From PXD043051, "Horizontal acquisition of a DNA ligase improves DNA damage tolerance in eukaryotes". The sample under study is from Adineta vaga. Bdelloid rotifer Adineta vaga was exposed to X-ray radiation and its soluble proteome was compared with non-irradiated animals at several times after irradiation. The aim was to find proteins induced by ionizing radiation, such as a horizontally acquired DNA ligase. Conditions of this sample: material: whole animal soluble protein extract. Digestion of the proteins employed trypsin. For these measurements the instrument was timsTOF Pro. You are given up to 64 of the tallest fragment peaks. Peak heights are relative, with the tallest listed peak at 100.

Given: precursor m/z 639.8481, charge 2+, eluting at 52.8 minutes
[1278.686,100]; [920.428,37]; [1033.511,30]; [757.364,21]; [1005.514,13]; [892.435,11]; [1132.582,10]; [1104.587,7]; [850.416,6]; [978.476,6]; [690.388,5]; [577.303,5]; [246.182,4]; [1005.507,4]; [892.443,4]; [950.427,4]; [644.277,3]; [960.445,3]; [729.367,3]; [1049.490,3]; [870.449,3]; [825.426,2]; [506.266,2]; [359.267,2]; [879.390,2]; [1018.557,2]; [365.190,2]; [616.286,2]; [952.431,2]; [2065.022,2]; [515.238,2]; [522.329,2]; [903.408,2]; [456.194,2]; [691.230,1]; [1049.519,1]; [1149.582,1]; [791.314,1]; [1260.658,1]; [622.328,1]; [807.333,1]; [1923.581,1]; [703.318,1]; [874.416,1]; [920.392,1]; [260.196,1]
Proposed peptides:
1) GWRDELYLVK [0.99]
PTMs: none; Calculated mass: 1277.6768 Da; Error: +3.8 ppm; Cleavages seen: 6 of 9; Residues whose order the peaks leave open: G1-D4
Peak labels: [(246.182, "y2"), (359.267, "y3"), (515.238, "b4"), (522.329, "y4"), (616.286, "a5"), (644.277, "b5"), (729.367, "a6"), (757.364, "b6"), (892.435, "a7"), (903.408, "b7-NH3"), (920.428, "b7"), (1005.514, "a8"), (1018.557, "y8-NH3"), (1033.511, "b8"), (1104.587, "a9"), (1132.582, "b9"), (1278.686, "precursor")]